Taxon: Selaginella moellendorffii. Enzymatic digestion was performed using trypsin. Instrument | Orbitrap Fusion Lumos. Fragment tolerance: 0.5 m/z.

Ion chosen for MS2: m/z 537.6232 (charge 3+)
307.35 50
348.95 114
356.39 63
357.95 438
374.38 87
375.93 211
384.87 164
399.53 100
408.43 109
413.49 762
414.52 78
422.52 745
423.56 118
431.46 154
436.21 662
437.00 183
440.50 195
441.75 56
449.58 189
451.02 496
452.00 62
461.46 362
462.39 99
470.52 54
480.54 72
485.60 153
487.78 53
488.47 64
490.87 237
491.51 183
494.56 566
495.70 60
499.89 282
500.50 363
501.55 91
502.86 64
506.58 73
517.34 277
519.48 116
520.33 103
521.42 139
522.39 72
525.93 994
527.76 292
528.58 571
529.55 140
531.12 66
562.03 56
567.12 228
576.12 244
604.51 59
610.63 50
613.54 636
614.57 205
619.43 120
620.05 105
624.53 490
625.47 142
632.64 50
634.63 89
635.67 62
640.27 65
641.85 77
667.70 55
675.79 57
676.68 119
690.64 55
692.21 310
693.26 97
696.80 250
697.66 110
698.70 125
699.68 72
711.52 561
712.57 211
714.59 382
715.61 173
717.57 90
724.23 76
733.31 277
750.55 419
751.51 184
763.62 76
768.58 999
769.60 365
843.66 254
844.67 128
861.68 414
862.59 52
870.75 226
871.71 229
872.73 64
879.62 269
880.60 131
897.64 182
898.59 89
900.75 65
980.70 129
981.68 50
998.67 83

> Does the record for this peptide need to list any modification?
Nope.

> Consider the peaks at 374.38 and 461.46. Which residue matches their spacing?
The gap comes to 87.08. The residue that fits is serine (S), residue mass 87.03.

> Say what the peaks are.
y_3 +NLK 374.38
y_4 +S 461.46
y_5 +Y 624.53
y_6 +S 711.52
y_7 +G 768.58
y_7++ 384.87
y_8 +E 897.64
y_8++ 449.58
y_9 +T 998.67
y_9++ 499.89
b_4 500.50
b_5 +I 613.54
b_5++ 307.35
b_6 +T 714.59
b_6++ 357.95
b_7 +E 843.66
b_7++ 422.52
b_8 +G 900.75
b_8++ 451.02
b_9++ +S 494.56
b_10++ +Y 576.12
b_11++ +S 619.43
b_12++ +N 676.68
b_13++ +L 733.31
b_9-H2O++ 485.60
b_10-H2O++ 567.12
y_4 isotope 462.39
b_4 isotope 501.55
b_5 isotope 614.57
y_5 isotope 625.47
y_6 isotope 712.57
b_6 isotope 715.61
y_7 isotope 769.60
b_7 isotope 844.67
y_8 isotope 898.59

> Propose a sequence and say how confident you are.
* RPVFITEGSYSNLK, probability 0.99

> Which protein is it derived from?
2-C-methyl-D-erythritol 4-phosphate cytidylyltransferase, chloroplastic (SELMODRAFT_117940, D8SJ99), residues 199 to 212; number of other genes with the same peptide: 1.

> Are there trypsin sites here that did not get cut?
None present.

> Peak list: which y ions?
y3, y4, y5, y6, y7, y8 and y9.